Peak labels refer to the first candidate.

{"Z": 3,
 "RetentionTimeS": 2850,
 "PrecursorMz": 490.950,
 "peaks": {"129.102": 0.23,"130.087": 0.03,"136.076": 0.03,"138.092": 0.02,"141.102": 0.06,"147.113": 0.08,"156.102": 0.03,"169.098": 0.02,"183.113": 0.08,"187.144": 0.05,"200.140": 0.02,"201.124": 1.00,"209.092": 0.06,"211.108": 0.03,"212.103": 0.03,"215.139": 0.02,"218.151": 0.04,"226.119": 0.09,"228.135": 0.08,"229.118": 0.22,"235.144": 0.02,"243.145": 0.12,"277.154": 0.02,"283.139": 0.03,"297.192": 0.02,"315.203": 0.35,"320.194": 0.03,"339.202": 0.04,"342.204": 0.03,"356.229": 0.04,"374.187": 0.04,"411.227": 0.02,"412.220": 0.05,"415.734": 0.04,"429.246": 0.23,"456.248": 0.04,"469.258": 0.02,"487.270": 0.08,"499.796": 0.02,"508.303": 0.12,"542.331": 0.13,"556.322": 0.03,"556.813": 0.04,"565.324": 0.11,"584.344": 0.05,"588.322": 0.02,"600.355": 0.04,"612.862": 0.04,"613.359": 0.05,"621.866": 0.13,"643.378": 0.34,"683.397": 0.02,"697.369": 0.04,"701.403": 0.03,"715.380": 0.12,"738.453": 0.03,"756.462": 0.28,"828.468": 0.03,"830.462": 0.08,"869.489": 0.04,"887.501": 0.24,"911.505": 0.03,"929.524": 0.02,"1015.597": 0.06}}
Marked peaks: y1 (147.113), y2 (218.151), y3 (315.203), y4 (429.246), y5 (542.331), y6 (643.378), y7 (756.462), y8 (887.501), y9 (1015.597), y9 2+ (508.303), y10 2+ (565.324), y11 2+ (621.866), b2 (229.118), b3 (342.204), b4 (456.248), b5 (584.344), b6 (715.380), b7 (828.468), y1-H2O (129.102), y1-NH3 (130.087), y2-H2O (200.140), y3-H2O (297.192), y4-NH3 (412.220), y7-H2O (738.453), y8-H2O (869.489), y10-H2O 2+ (556.322), y10-NH3 2+ (556.813), y11-H2O 2+ (612.862), b2-H2O (211.108), b6-H2O (697.369), b8-H2O (911.505), a2 (201.124), PA-CO internal (141.102), PA internal (169.098), LT-CO internal (187.144), NP internal (212.103), LT internal (215.139), IN internal (228.135), NK internal (243.145), NPA internal (283.139), INK internal (356.229), NKM internal (374.187), INKM internal (487.270), y11-H2O 2+ isotope (613.359)
Sequence: DLINKMLTINPAK, probability 0.99
Chemical formula: C65H115N17O19S
Calculated monoisotopic mass: 1469.8276 Da
Backbone bonds with an ion: 11 of 12
Species: Homo sapiens
Observed mass: 1469.828 Da
Residues the ladder does not order: D1-L2

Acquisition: Species sampled: Homo sapiens. The protease used was trypsin. Fragmentation type: HCD.